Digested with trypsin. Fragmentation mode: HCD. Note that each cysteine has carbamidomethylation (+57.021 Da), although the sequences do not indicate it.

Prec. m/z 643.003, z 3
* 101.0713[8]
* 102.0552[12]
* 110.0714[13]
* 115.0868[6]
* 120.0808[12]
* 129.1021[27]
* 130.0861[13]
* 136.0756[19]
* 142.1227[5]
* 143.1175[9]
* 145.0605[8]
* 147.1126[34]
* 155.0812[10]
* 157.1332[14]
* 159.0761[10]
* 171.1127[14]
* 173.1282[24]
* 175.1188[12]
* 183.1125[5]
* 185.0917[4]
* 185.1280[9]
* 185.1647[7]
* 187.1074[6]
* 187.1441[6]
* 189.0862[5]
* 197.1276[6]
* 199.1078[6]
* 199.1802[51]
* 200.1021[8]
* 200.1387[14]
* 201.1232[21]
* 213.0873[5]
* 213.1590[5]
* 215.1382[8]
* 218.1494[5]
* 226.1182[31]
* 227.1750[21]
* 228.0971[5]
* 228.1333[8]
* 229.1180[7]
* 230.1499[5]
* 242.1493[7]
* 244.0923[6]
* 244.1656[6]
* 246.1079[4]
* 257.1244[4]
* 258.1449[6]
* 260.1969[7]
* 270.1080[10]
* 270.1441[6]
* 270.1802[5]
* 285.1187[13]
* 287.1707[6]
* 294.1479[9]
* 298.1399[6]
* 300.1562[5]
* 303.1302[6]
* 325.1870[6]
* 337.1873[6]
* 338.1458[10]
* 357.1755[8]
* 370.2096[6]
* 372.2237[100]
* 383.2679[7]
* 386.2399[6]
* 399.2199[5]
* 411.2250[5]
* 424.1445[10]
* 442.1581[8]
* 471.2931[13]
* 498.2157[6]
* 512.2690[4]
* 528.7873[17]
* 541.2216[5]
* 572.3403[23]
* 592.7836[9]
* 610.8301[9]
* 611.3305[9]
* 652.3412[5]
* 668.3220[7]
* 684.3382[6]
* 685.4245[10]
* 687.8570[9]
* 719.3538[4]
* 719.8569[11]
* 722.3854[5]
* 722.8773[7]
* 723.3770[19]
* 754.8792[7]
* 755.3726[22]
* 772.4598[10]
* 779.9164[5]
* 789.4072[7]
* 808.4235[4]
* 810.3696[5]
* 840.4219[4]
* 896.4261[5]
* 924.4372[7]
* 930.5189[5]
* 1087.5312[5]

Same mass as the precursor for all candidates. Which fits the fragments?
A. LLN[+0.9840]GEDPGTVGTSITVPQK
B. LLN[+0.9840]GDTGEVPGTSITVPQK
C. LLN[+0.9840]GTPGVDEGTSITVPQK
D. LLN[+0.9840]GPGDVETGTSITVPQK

D
In terms of matched b and y ions, the counts are 9 for A, 9 for B, 9 for C and 12 for D.

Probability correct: 99%
Annotation:
101.0713  imm. Q
102.0552  imm. E
129.1021  y1-H2O+
130.0861  y1-NH3+
147.1126  y1+
199.1802  a2+
227.1750  b2+
228.0971  int(GTS-H2O)
246.1079  int(GTS)
258.1449  y2-NH3+
270.1080  int(N[+0.9840]GP)
325.1870  int(VPQ)
372.2237  y3+
399.2199  b4+
471.2931  y4+
498.2157  int(PGDVE)
572.3403  y5+
668.3220  b7+
685.4245  y6+
687.8570  y13++
772.4598  y7+
896.4261  b9+
930.5189  y9+